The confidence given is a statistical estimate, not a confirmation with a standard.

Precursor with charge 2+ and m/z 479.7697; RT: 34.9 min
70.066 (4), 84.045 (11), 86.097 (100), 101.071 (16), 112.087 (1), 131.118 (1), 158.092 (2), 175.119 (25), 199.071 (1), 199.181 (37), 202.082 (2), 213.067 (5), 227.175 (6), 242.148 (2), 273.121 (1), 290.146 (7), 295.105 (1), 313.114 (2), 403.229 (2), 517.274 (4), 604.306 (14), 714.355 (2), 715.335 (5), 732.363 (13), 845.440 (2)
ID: LLQSNLDR
Conf.: 0.99
Could also be: none found
Modifications: none; Molecular formula: C40H71N13O14; Monoisotopic mass: 957.5243 Da; Intensity explained: 94%; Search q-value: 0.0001; Order taken from the database: none
Peak labels: 175.119: y1, 290.146: y2, 403.229: y3, 517.274: y4, 604.306: y5, 732.363: y6, 845.440: y7, 227.175: b2, 158.092: y1-NH3, 273.121: y2-NH3, 714.355: y6-H2O, 715.335: y6-NH3, 199.181: a2, 202.082: internal SN, 242.148: internal LQ, 84.045: Imm-Q-NH3, 86.097: Imm-L/I, 101.071: Imm-Q, 112.087: Imm-R-NH3

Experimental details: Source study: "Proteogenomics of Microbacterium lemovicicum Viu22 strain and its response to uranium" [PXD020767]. The analysed material came from Microbacterium sp. LEw-1055. Sample details: strain: Viu22. Protease: trypsin. Spectra were acquired on Q Exactive HF.